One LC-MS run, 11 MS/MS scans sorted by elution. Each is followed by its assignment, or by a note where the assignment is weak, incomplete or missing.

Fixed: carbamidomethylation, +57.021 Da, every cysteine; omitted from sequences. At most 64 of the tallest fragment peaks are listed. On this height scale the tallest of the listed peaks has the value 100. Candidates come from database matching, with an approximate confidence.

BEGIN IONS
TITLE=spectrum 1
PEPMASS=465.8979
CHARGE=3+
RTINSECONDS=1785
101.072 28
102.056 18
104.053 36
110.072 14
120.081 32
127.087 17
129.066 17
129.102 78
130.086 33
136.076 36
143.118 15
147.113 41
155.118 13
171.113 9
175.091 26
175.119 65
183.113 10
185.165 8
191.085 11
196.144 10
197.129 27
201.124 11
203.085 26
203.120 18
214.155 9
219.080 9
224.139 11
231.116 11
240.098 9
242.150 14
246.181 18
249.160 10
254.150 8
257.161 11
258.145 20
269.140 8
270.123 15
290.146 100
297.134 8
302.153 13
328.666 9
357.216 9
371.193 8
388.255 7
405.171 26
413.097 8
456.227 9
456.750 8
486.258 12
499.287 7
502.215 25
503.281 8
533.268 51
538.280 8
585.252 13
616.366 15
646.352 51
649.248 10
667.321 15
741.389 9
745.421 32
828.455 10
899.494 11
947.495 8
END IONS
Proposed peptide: MAVM(+15.99)AMVIKDDR 0.90; MAVMAM(+15.99)VIKDDR 0.05
Peak labels for the leading candidate: 104.053 Imm-M | 175.091 a2 | 175.119 y1 | 203.085 b2 | 290.146 y2 | 302.153 b3 | 357.216 internal-IKD | 405.171 y3 | 456.227 b5-CH4SO | 502.215 b5-H2O | 533.268 y4 | 646.352 y5 | 745.421 y6 | 947.495 y8

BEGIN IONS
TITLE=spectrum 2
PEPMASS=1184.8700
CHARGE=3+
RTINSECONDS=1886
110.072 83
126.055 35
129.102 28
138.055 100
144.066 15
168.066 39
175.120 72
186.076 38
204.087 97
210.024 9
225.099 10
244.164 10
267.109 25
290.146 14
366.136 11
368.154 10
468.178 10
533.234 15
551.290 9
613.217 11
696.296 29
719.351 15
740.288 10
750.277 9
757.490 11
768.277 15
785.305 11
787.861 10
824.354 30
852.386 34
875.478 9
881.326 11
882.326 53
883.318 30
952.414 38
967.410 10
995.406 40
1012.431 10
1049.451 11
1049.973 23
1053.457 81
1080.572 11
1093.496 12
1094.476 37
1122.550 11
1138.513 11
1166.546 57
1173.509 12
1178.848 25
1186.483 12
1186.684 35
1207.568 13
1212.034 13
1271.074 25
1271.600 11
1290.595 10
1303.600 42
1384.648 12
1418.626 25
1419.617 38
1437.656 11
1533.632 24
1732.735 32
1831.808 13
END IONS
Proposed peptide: QESSESHNIVITEHEVAQDDHLTQQYNEDR with an M+1 precursor 0.85
Peak labels: 110.072 Imm-H | 175.120 y1 | 225.099 internal-SH | 267.109 internal-EH | 290.146 y2 | 368.154 internal-TEH | 533.234 y4 | 696.296 y5 | 768.277 b7-NH3 | 785.305 b7 | 787.861 b14-NH3^2 | 824.354 y6 | 852.386 b15-NH3^2 | 881.326 b8-H2O | 882.326 b8-NH3 | 952.414 y7 | 995.406 b9-NH3 | 1012.431 b9 | 1049.451 y17^2 | 1053.457 y8 | 1093.496 b10-H2O | 1094.476 b10-NH3 | 1166.546 y9 | 1178.848 prec-NH3^3 | 1207.568 b11-NH3 | 1212.034 y20-H2O^2 | 1303.600 y10 | 1418.626 y11 | 1437.656 b13-NH3 | 1533.632 y12 | 1732.735 y14 | 1831.808 y15

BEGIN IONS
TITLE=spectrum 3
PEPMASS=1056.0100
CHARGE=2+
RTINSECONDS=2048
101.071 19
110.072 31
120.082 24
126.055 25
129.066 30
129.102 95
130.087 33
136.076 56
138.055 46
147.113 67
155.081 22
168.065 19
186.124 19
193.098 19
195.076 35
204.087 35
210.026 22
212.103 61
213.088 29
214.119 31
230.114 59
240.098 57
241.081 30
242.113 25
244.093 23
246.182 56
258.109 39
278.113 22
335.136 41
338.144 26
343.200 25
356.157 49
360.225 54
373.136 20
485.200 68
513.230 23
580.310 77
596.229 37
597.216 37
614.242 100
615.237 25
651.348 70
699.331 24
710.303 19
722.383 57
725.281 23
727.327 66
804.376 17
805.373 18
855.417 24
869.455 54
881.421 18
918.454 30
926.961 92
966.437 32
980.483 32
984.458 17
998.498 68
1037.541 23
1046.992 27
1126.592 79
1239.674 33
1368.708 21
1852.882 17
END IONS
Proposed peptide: QEPGSNEEIKEFAAGYNVK with an M+1 precursor 0.90
Peak labels: 101.071 a1 | 120.082 Imm-F | 129.066 internal-AG | 129.102 y1-H2O | 130.087 y1-NH3 | 136.076 Imm-Y | 147.113 y1 | 155.081 internal-PG | 186.124 internal-NV-CO | 214.119 internal-NV | 230.114 a2 | 240.098 b2-H2O | 241.081 b2-NH3 | 242.113 internal-PGS | 244.093 internal-NE | 246.182 y2 | 258.109 b2 | 278.113 internal-YN | 335.136 internal-GYN | 343.200 y3-NH3 | 356.157 internal-PGSN | 360.225 y3 | 373.136 internal-NEE | 485.200 internal-PGSNE | 580.310 y5 | 596.229 b6-NH3 | 614.242 internal-PGSNEE | 651.348 y6 | 722.383 y7 | 725.281 b7-NH3 | 869.455 y8 | 918.454 y17-NH3^2 | 926.961 y17^2 | 980.483 y9-H2O | 998.498 y9 | 1046.992 prec-NH3^2 | 1126.592 y10 | 1239.674 y11 | 1368.708 y12

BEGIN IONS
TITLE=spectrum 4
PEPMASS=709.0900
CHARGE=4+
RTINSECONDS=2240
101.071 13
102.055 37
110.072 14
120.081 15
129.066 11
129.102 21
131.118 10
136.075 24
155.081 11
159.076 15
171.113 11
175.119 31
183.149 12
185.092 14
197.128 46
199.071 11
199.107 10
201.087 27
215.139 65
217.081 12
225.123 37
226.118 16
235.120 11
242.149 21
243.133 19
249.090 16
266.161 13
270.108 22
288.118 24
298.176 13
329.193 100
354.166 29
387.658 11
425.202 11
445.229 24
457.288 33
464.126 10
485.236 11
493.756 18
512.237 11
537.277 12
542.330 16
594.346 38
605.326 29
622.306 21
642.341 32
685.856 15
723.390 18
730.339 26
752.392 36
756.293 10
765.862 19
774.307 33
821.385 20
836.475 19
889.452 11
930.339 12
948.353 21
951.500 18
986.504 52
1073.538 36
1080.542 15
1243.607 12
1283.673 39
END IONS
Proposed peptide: EIEASAEVSPTTM(+15.99)TSPISPHFTVTER 0.90
Peak labels: 102.055 a1 | 110.072 Imm-H | 120.081 Imm-F | 159.076 internal-AS | 171.113 internal-PT-CO | 175.119 y1 | 185.092 internal-SP | 199.107 internal-PT | 201.087 internal-EA | 215.139 a2 | 225.123 b2-H2O | 235.120 internal-PH | 243.133 b2 | 249.090 internal-TM(+15.99) | 270.108 internal-EAS-H2O | 288.118 internal-EAS | 298.176 internal-SPI | 354.166 b3-H2O | 425.202 b4-H2O | 445.229 y7^2 | 493.756 y8^2 | 512.237 b5-H2O | 537.277 y9^2 | 605.326 y5 | 642.341 y11^2 | 685.856 y12^2 | 752.392 y6 | 889.452 y7 | 986.504 y8 | 1073.538 y9 | 1283.673 y11

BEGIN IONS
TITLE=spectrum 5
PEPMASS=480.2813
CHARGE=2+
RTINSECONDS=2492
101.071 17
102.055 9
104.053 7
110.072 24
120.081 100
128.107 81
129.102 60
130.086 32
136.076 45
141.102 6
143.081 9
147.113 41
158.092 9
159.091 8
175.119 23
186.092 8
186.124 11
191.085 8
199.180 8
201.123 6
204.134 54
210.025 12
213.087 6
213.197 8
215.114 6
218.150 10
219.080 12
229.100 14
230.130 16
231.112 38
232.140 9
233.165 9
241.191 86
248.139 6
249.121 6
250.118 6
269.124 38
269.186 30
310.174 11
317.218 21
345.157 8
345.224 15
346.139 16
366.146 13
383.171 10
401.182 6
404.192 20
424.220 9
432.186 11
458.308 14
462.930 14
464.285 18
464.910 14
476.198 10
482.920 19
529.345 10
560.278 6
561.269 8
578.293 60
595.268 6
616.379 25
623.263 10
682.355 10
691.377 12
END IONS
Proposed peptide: (+42.01)-LLIPGNYK 0.99
Peak labels: 128.107 a1 | 129.102 y1-H2O | 130.086 y1-NH3 | 136.076 Imm-Y | 147.113 y1 | 241.191 a2 | 269.124 internal-PGN | 269.186 b2 | 310.174 y2 | 424.220 y3 | 432.186 internal-PGNY | 561.269 y5-NH3 | 578.293 y5 | 691.377 y6

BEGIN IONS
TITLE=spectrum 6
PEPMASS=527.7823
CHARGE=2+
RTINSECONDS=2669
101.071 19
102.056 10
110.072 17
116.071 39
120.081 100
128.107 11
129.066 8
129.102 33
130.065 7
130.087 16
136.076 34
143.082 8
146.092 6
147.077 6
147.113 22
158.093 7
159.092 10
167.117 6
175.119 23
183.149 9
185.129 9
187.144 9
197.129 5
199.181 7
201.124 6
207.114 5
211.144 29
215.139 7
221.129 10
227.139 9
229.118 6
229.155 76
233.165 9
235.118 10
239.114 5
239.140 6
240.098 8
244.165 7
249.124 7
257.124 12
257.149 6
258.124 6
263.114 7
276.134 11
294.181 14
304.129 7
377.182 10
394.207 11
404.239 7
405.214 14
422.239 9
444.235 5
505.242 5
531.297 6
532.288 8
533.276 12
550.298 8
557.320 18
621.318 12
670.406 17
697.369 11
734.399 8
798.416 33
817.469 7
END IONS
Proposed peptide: (+42.01)-TITFQQFK 0.99
Peak labels: 101.071 Imm-Q | 116.071 a1 | 120.081 Imm-F | 129.102 y1-H2O | 130.087 y1-NH3 | 147.113 y1 | 187.144 internal-IT-CO | 197.129 internal-IT-H2O | 215.139 internal-IT | 221.129 internal-TF-CO | 229.155 a2 | 239.140 b2-H2O | 249.124 internal-TF | 257.124 internal-QQ | 257.149 b2 | 276.134 internal-FQ | 294.181 y2 | 377.182 internal-TFQ | 405.214 y3-NH3 | 422.239 y3 | 505.242 internal-TFQQ | 532.288 y4-H2O | 533.276 y4-NH3 | 550.298 y4 | 697.369 y5 | 798.416 y6

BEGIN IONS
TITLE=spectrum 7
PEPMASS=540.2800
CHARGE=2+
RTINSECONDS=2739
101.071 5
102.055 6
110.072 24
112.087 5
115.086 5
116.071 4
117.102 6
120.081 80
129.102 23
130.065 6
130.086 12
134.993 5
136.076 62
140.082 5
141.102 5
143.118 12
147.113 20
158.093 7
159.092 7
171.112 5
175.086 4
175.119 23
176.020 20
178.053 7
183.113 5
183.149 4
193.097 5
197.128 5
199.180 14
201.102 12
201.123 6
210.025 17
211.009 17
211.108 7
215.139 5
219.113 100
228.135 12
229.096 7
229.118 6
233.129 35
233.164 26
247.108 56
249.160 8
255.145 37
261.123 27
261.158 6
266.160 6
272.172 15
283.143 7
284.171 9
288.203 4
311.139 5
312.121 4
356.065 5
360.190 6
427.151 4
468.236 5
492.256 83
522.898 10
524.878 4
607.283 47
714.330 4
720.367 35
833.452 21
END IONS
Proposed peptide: (+42.01)-GFLIDGYPR 0.99
Peak labels: 112.087 Imm-R-NH3 | 120.081 Imm-F | 136.076 Imm-Y | 158.093 y1-NH3 | 175.119 y1 | 201.123 internal-ID-CO | 219.113 a2 | 229.096 b2-H2O | 229.118 internal-ID | 233.129 internal-YP-CO | 233.164 internal-FL-CO | 247.108 b2 | 255.145 y2-NH3 | 261.123 internal-YP | 261.158 internal-FL | 272.172 y2 | 360.190 b3 | 492.256 y4 | 607.283 y5 | 720.367 y6 | 833.452 y7

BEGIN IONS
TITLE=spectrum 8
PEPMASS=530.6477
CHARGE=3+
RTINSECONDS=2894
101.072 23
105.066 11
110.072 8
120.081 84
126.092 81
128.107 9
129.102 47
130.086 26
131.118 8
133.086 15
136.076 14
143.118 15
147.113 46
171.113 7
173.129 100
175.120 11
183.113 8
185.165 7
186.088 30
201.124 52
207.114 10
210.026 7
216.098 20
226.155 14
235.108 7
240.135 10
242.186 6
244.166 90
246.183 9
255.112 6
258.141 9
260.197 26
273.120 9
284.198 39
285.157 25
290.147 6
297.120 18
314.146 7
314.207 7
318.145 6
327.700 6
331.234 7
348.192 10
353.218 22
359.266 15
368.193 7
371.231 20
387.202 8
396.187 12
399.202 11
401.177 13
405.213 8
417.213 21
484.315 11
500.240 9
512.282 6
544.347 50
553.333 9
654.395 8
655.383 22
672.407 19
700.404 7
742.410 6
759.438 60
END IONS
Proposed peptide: TVLK(+42.01)SFLSQGQVLK 0.50; (+42.01)-TVLKSFLSQGQVLK 0.45
Peak labels for the leading candidate: 101.072 Imm-Q | 120.081 Imm-F | 126.092 Imm-K(ac)-NH3 | 129.102 y1-H2O | 130.086 y1-NH3 | 143.118 Imm-K(ac) | 147.113 y1 | 173.129 a2 | 183.113 b2-H2O | 186.088 internal-QG | 201.124 b2 | 207.114 internal-SF-CO | 216.098 internal-SQ | 235.108 internal-SF | 242.186 y2-H2O | 244.166 y4^2 | 260.197 y2 | 273.120 internal-SQG | 284.198 internal-LK(+42.01) | 285.157 internal-GQV | 314.146 internal-QGQ | 314.207 b3 | 348.192 internal-SFL | 353.218 internal-LK(+42.01)S-H2O | 359.266 y3 | 371.231 internal-LK(+42.01)S | 387.202 internal-K(+42.01)SF-H2O | 401.177 internal-SQGQ | 405.213 internal-K(+42.01)SF | 484.315 b4 | 544.347 y5 | 553.333 b5-H2O | 655.383 y6-NH3 | 672.407 y6 | 700.404 b6-H2O | 742.410 y7-NH3 | 759.438 y7

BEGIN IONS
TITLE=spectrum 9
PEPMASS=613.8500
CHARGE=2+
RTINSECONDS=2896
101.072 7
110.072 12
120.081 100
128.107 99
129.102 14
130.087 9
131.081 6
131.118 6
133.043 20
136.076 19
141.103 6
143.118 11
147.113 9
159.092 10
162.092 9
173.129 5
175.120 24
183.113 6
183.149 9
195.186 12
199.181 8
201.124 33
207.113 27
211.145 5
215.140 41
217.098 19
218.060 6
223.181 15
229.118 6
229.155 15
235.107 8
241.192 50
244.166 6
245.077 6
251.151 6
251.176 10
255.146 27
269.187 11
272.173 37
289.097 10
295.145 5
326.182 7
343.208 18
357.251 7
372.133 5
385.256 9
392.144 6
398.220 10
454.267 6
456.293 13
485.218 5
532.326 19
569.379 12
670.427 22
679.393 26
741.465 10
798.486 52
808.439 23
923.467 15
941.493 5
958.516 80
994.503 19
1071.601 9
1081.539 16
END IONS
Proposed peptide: (+42.01)-LLCGATLIAPR 0.99
Peak labels: 128.107 a1 | 133.043 Imm-C(cam) | 175.120 y1 | 215.140 internal-TL | 218.060 internal-CG | 241.192 a2 | 251.176 b2-H2O | 255.146 y2-NH3 | 269.187 b2 | 272.173 y2 | 289.097 internal-CGA | 326.182 y3-NH3 | 343.208 y3 | 456.293 y4 | 569.379 y5 | 670.427 y6 | 741.465 y7 | 798.486 y8 | 941.493 y9-NH3 | 958.516 y9 | 1071.601 y10

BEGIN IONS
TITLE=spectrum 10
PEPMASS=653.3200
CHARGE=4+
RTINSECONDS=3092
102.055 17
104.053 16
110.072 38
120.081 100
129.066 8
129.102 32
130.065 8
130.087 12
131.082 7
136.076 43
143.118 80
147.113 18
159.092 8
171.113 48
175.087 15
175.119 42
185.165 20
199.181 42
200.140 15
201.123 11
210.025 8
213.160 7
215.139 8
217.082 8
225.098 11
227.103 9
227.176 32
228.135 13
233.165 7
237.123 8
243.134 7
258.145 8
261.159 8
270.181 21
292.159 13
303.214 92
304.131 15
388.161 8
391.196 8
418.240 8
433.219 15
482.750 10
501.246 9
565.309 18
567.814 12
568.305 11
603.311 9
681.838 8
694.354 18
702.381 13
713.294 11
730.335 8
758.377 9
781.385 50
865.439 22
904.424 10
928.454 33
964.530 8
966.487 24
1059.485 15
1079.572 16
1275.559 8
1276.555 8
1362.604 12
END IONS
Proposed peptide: AVVLSHYIHN(+0.98)LSSEMFSEFDKR 0.95
Peak labels: 102.055 Imm-E | 104.053 Imm-M | 110.072 Imm-H | 120.081 Imm-F | 136.076 Imm-Y | 143.118 a2 | 171.113 b2 | 175.119 y1 | 185.165 internal-VL-CO | 201.123 internal-LS | 213.160 internal-VL | 217.082 internal-SE | 225.098 internal-SH | 270.181 b3 | 303.214 y2 | 388.161 internal-SHY | 391.196 y6^2 | 418.240 y3 | 501.246 internal-LSHY | 565.309 y4 | 568.305 b10^2 | 694.354 y5 | 781.385 y6 | 928.454 y7 | 1059.485 y8 | 1275.559 y10 | 1276.555 y10 isotope | 1362.604 y11

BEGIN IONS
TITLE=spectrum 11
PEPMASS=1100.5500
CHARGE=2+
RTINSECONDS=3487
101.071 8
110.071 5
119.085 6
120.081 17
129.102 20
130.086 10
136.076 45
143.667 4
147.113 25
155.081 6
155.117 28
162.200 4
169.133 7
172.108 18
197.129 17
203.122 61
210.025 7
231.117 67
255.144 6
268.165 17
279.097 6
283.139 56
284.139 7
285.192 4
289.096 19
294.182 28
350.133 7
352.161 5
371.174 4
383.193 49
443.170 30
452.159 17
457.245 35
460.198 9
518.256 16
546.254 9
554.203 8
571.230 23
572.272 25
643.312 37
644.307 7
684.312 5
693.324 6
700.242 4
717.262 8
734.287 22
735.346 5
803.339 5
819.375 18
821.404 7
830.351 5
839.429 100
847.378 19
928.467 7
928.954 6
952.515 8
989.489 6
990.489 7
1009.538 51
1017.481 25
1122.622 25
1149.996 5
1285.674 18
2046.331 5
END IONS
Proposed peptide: VMLPGQCQYLGLPVADYFK with an M+1 precursor 0.60; VMLPGQCQ(+0.98)YLGLPVADYFK 0.15; VMLPGQ(+0.98)CQYLGLPVADYFK 0.15
Peak labels for the leading candidate: 101.071 Imm-Q | 120.081 Imm-F | 129.102 y1-H2O | 130.086 y1-NH3 | 136.076 Imm-Y | 147.113 y1 | 155.081 internal-PG | 169.133 internal-PV-CO | 197.129 internal-PV | 203.122 a2 | 231.117 b2 | 268.165 internal-LPG | 279.097 internal-DY | 283.139 internal-PGQ | 289.096 internal-QC | 294.182 y2 | 350.133 internal-ADY | 383.193 internal-PVAD | 443.170 internal-PGQC | 452.159 internal-CQY | 457.245 y3 | 546.254 internal-PVADY | 571.230 internal-PGQCQ | 572.272 y4 | 643.312 y5 | 693.324 internal-PVADYF | 839.429 y7 | 928.467 y16^2 | 952.515 y8 | 1009.538 y9 | 1122.622 y10 | 1285.674 y11

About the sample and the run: The sample was sourced from Homo sapiens. Sample details: material: ejaculated spermatozoa. Cleaved with trypsin. Fragmented by HCD.